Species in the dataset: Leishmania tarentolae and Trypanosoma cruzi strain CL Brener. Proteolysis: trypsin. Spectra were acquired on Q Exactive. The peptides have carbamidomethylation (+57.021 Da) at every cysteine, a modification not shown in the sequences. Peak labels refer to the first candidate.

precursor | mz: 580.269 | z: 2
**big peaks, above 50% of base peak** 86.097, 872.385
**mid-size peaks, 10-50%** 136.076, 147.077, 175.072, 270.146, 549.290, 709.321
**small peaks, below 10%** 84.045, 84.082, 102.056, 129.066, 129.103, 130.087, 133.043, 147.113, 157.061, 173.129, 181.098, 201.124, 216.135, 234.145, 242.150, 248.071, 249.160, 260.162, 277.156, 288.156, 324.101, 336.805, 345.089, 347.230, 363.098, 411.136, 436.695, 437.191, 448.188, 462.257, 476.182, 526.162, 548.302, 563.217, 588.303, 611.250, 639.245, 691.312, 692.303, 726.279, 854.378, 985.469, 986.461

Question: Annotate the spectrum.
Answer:
ion	m/z
y1	147.113
y2	234.145
y3	347.230
y4	462.257
y5	549.290
y6	709.321
y7	872.385
y7^2	436.695
y8	985.469
b2	175.072
b3	288.156
b5	611.250
y1-18	129.103
y1-17	130.087
y2-18	216.135
y6-18	691.312
y7-18	854.378
b2-18	157.061
b3-18	270.146
a2	147.077
a3	260.162
int(SI-28)	173.129
int(SI)	201.124
int(CS)	248.071
int(IY-28)	249.160
int(IY)	277.156
int(YC)	324.101
int(CSD-18)	345.089
int(CSD)	363.098
int(YCS)	411.136
int(CSDL)	476.182
int(YCSD)	526.162
imm. K-17	84.082
imm. L/I	86.097
imm. C(cam)	133.043
imm. Y	136.076

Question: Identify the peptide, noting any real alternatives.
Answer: SSIYCSDLSK
How sure: 99%
Close rivals: none

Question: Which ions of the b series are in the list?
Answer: b2, b3 and b5.

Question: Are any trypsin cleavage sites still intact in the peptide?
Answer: Zero missed sites.

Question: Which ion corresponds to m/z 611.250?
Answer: The ion observed at m/z 611.250 is b5. It represents the first 5 residues (SSIYC), charge 1+.